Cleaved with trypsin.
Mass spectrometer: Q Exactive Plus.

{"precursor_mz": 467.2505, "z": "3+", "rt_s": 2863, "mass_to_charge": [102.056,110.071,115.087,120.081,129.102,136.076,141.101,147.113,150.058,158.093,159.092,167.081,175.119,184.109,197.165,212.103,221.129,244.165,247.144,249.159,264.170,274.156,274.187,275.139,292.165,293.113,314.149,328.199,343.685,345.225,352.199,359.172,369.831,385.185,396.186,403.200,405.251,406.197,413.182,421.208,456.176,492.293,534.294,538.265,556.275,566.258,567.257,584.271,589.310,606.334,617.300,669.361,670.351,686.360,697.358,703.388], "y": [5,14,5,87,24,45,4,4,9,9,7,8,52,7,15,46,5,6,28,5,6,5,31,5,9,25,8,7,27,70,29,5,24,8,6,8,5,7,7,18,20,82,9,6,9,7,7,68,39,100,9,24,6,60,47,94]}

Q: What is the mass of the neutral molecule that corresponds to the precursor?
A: (m/z − 1.00728) × 3 = 1398.730 Da.

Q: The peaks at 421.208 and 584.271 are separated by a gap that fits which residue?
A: The distance between the peaks is 163.063, which fits the residue mass of tyrosine (Y), 163.063.

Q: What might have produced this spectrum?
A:
- KYEYLPNFAVR | 99%

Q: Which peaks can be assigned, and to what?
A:
175.12 y_1
274.19 y_2
345.23 y_3
492.29 y_4
606.33 y_5
703.39 y_6
352.20 y_6²⁺
292.17 b_2
421.21 b_3
584.27 b_4
697.36 b_5
158.09 y_1-NH3
328.20 y_3-NH3
589.31 y_5-NH3
686.36 y_6-NH3
343.69 y_6-NH3²⁺
274.16 b_2-H2O
275.14 b_2-NH3
403.20 b_3-H2O
566.26 b_4-H2O
264.17 a_2
556.28 a_4
669.36 a_5
184.11 int PN-CO
212.10 int PN
293.11 int YE
359.17 int PNF
406.20 int EYL
456.18 int YEY
102.06 imm E
120.08 imm F
136.08 imm Y

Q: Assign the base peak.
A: The ion at m/z 606.334 is y_5, corresponding to the last 5 residues (NFAVR), charge 1+.